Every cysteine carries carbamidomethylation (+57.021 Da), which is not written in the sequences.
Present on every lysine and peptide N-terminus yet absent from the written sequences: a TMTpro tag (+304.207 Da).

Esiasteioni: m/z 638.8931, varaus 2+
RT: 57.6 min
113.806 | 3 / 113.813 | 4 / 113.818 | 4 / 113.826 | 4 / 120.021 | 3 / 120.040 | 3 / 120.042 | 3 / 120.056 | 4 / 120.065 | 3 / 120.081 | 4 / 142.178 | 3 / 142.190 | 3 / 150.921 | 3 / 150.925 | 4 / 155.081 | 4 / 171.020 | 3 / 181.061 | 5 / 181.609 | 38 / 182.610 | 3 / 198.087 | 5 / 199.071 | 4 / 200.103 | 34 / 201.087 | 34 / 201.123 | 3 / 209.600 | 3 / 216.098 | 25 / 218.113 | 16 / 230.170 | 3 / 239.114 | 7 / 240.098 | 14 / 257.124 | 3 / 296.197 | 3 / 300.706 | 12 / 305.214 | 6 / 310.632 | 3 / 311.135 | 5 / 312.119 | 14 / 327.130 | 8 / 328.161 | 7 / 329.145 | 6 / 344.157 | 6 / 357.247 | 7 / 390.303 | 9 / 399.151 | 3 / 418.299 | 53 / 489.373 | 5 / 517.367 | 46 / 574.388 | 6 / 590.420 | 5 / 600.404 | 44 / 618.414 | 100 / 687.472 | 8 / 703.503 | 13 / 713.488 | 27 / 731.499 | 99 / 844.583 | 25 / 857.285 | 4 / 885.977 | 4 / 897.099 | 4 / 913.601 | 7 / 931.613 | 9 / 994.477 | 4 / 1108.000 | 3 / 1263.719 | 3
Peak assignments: 218.113 y2 | 418.299 b1 | 517.367 b2 | 618.414 b3 | 731.499 b4 | 844.583 b5 | 931.613 b6 | 200.103 y2-H2O | 201.087 y2-NH3 | 328.161 y3-H2O | 329.145 y3-NH3 | 600.404 b3-H2O | 713.488 b4-H2O | 913.601 b6-H2O | 390.303 a1 | 489.373 a2 | 590.420 a3 | 703.503 a4 | 198.087 internal SQ-H2O | 201.123 internal VT | 216.098 internal SQ | 257.124 internal QQ | 344.157 internal SQQ | 305.214 whole tag
Peptide call: LVTLISQQA
Chance of being right: 99%
Monoisotopic mass: 1275.7723 Da
Share of listed intensity explained: 72%
Cleavages seen: 7 of 8
Precursor neutral mass: 1275.772 Da
Specificity: one end was not made by the enzyme

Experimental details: The material is from Homo sapiens. Sample conditions: material: Merkel cell carcinoma cells. Peptides were produced with trypsin as the protease. Instrument: Orbitrap Eclipse; fragmentation: HCD.